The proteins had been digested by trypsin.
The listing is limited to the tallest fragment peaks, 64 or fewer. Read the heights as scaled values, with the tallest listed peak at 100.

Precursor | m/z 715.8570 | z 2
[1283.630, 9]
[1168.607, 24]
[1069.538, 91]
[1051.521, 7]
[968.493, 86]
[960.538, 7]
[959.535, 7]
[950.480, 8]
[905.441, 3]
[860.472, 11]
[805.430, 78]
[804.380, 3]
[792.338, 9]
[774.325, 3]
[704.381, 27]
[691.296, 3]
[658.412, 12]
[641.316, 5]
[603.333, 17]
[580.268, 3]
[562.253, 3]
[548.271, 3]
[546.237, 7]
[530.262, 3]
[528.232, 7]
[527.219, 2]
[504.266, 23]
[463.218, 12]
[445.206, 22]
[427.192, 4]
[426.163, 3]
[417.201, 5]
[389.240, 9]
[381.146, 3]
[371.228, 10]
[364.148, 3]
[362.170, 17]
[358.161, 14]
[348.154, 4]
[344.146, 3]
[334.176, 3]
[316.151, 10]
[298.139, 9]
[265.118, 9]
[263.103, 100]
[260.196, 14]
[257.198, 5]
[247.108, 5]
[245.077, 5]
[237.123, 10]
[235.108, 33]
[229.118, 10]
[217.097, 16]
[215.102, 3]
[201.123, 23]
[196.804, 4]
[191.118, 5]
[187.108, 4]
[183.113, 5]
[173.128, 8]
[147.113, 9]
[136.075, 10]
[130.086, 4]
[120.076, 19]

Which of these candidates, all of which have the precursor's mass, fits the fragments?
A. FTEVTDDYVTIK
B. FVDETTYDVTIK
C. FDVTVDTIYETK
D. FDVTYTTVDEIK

Candidate D: FDVTYTTVDEIK.

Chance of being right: 99%
Explained peaks:
263.103,b2
1069.538,y9
968.493,y8
805.430,y7
235.108,a2
704.381,y6
1168.607,y10
201.123,internal-VT
504.266,y4
445.206,b4-H2O
362.170,b3
603.333,y5
260.196,y2
463.218,b4
316.151,internal-DVT
237.123,internal-TY-CO
371.228,y3-H2O
136.075,Imm-Y
1283.630,y11
298.139,internal-DVT-H2O
147.113,y1
265.118,internal-TY
389.240,y3
173.128,internal-VT-CO
950.480,y8-H2O
1051.521,y9-H2O
183.113,internal-VT-H2O
247.108,internal-TY-H2O
245.077,internal-DE
130.086,y1-NH3
187.108,internal-DV-CO
344.146,internal-VDE
334.176,a3
215.102,internal-DV
Likely interfering peptide: VEEIVSDPTLSLK, charge 2, m/z 715.39; its peaks: b2 229.118, b3 358.161, y6 658.412, y8 860.472, y9 959.535